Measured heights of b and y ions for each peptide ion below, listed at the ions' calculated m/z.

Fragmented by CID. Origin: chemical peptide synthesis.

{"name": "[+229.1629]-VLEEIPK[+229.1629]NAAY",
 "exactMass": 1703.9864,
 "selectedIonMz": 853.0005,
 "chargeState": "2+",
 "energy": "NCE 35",
 "mz": [329.239,442.323,571.365,634.405,691.426,700.408,726.945,762.464,795.456,813.492,892.509,910.545,1005.593,1134.636,1263.678,1267.803,1376.762],
 "intensity": [20.00,14.00,25.00,10.00,40.99,64.01,62.01,91.02,5.00,60.01,100.00,1.00,24.00,18.99,17.00,1.00,25.00],
 "assignment": ["b1","b2","b3","b7^2+","b8^2+","b4","b9^2+","b10^2+","y5","b5","y6","b6","y7","y8","y9","b7","y10"]}

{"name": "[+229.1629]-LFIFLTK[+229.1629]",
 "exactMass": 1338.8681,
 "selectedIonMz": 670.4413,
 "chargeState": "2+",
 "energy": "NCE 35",
 "mz": [343.254,376.276,477.323,490.323,590.407,603.407,737.476,750.475,850.560,863.559,964.607,997.628],
 "intensity": [52.00,28.00,52.00,77.00,45.00,71.00,100.00,41.99,54.98,31.01,14.00,72.02],
 "assignment": ["b1","y1","y2","b2","y3","b3","y4","b4","y5","b5","b6","y6"]}

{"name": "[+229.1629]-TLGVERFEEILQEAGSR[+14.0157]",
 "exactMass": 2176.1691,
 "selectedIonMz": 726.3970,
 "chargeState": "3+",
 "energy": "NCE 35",
 "mz": [331.218,333.188,387.709,404.225,443.271,444.302,501.323,508.772,516.806,533.268,573.293,581.327,600.392,645.848,646.828,661.326,702.390,729.434,758.932,774.410,789.400,822.962,838.934,867.444,887.495,923.001,923.987,951.512,995.028,1016.537,1145.580,1161.646,1290.689,1292.648,1403.773,1516.857],
 "intensity": [9.00,3.00,2.00,30.00,18.01,8.00,10.00,4.00,5.00,12.00,3.00,26.00,18.99,33.01,36.01,18.01,25.00,7.00,31.01,28.00,4.00,47.00,3.00,20.00,100.00,21.00,39.99,23.00,14.00,27.00,7.00,1.00,2.00,10.00,2.00,3.00],
 "assignment": ["b1","y3","y7^2+","y4","b6^2+","b2","b3","y9^2+","b7^2+","y5","y10^2+","b8^2+","b4","b9^2+","y11^2+","y6","b10^2+","b5","b11^2+","y7","y13^2+","b12^2+","y14^2+","y15^2+","y8","b14^2+","y16^2+","b15^2+","b16^2+","y9","y10","b8","b9","y11","b10","b11"]}

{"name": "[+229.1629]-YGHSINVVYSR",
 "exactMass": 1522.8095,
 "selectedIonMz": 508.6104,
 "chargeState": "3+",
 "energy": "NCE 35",
 "mz": [175.119,262.151,294.161,337.677,369.201,393.234,394.219,425.214,425.743,450.255,451.240,469.259,500.774,524.283,550.309,587.314,623.351,631.840,674.346,675.356,737.394,787.430,850.478,937.510],
 "intensity": [2.00,2.00,32.01,71.00,1.00,3.00,22.00,30.00,8.00,13.00,85.01,4.00,38.99,58.01,16.00,20.00,29.00,2.00,12.00,6.00,100.00,4.00,11.00,6.00],
 "assignment": ["y1","y2","b3^2+","b4^2+","y6^2+","b1","b5^2+","y3","y7^2+","b2","b6^2+","y8^2+","b7^2+","y4","b8^2+","b3","y5","b9^2+","b4","b10^2+","y6","b5","y7","y8"]}

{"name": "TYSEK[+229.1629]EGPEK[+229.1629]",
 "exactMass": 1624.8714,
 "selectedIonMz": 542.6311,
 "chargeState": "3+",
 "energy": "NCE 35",
 "mz": [265.118,301.689,330.200,352.150,376.276,394.721,419.729,481.193,484.250,505.318,512.761,561.287,573.350,602.371,625.809,637.871,659.393,681.387,762.919,788.435,838.451,967.493,1024.515],
 "intensity": [15.47,42.26,21.66,4.12,31.96,7.21,13.40,6.19,30.93,30.93,42.26,3.09,31.96,81.45,4.12,23.71,71.14,100.00,1.03,15.47,6.19,11.34,9.28],
 "assignment": ["b2","y3^2+","y4^2+","b3","y1","y5^2+","b5^2+","b4","b6^2+","y2","b7^2+","b8^2+","y6^2+","y3","b9^2+","y7^2+","y4","y8^2+","y9^2+","y5","b5","b6","b7"]}

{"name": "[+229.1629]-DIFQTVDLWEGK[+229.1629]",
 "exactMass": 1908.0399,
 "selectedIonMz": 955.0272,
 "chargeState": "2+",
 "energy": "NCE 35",
 "mz": [345.197,376.276,433.297,458.281,562.340,588.827,605.350,726.390,733.408,748.419,782.932,834.456,861.503,933.524,976.530,1048.551,1075.599,1161.635,1176.646,1304.705,1347.715,1451.773,1476.757,1533.779,1564.857],
 "intensity": [20.28,100.00,25.68,17.57,14.87,1.35,18.92,12.16,27.03,35.13,2.70,25.68,77.05,21.62,32.42,75.68,16.21,25.68,27.03,9.46,8.11,20.28,13.51,5.40,9.46],
 "assignment": ["b1","y1","y2","b2","y3","y8^2+","b3","y10^2+","b4","y4","y11^2+","b5","y5","b6","y6","b7","y7","b8","y8","y9","b9","y10","b10","b11","y11"]}

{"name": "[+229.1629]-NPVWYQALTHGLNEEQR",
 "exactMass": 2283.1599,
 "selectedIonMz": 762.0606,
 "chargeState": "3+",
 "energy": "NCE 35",
 "mz": [491.739,540.334,561.263,675.306,698.352,720.385,726.414,748.896,788.390,845.411,862.460,889.477,926.981,970.984,982.470,991.502,1055.531,1083.518],
 "intensity": [33.33,33.33,83.35,16.66,16.66,16.66,66.65,33.33,16.66,83.35,100.00,33.33,16.66,33.33,50.00,66.65,50.00,33.33],
 "assignment": ["y8^2+","b3","y4","y5","y12^2+","b10^2+","b4","b11^2+","y6","y7","b13^2+","b5","b14^2+","y16^2+","y8","b15^2+","b16^2+","y9"]}

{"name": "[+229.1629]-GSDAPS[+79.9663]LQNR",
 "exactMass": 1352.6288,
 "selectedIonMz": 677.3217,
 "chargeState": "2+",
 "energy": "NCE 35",
 "mz": [287.192,289.162,374.224,417.220,433.200,489.251,490.714,530.305,534.229,560.288,657.341,697.303,794.356,824.339,865.393,937.423,1065.482,1067.452,1179.524],
 "intensity": [18.99,6.00,47.00,6.00,8.00,100.00,31.01,31.01,1.00,27.00,13.00,16.00,11.00,3.00,28.00,2.00,2.00,1.00,7.00],
 "assignment": ["b1","y2","b2","y3","y7^2+","b3","y8^2+","y4","y9^2+","b4","b5","y5","y6","b6","y7","b7","b8","y9","b9"]}